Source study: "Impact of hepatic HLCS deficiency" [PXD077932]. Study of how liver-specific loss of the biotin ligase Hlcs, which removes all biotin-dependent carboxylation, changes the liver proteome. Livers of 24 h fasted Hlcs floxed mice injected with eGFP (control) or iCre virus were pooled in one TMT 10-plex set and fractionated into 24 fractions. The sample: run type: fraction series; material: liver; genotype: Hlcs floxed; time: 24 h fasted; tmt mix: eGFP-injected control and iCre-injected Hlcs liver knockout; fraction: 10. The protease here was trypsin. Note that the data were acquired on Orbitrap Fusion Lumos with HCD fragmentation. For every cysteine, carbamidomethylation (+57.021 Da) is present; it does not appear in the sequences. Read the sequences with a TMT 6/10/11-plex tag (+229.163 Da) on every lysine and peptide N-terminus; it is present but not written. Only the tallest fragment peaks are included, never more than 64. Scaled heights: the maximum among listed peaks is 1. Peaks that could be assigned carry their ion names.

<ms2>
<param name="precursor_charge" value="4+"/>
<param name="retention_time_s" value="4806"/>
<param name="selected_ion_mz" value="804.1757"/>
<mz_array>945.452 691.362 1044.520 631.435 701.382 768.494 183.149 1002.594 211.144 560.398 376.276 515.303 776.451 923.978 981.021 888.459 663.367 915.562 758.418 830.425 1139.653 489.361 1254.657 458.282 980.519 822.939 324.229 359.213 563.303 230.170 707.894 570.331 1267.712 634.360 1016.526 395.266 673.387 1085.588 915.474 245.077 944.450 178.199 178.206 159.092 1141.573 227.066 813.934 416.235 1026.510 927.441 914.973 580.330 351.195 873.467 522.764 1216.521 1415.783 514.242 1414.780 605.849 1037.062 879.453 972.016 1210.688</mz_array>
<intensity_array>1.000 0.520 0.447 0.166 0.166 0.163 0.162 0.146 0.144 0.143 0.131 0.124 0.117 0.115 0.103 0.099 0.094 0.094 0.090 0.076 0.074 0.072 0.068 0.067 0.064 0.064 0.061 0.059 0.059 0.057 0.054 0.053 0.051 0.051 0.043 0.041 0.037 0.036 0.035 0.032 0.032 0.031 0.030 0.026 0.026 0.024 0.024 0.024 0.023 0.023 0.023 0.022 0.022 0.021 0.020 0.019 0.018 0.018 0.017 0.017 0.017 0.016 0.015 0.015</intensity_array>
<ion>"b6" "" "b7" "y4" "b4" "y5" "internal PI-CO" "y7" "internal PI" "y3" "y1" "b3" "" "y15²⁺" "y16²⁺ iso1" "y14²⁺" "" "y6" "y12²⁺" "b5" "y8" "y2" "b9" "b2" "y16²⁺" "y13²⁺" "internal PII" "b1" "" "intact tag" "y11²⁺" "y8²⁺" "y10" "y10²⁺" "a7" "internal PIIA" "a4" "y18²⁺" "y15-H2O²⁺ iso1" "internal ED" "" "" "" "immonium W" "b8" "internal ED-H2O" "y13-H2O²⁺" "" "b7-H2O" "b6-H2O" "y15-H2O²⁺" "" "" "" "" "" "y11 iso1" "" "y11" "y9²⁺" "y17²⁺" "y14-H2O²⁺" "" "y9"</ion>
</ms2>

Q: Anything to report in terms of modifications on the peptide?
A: No modification to report.

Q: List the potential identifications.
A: EVGWEDVPIIAMETFGAHSFHAAIK, 0.99

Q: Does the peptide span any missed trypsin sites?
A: Zero missed sites.

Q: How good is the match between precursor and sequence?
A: The calculated value is m/z 804.1756, and the resulting error is +0.1 ppm.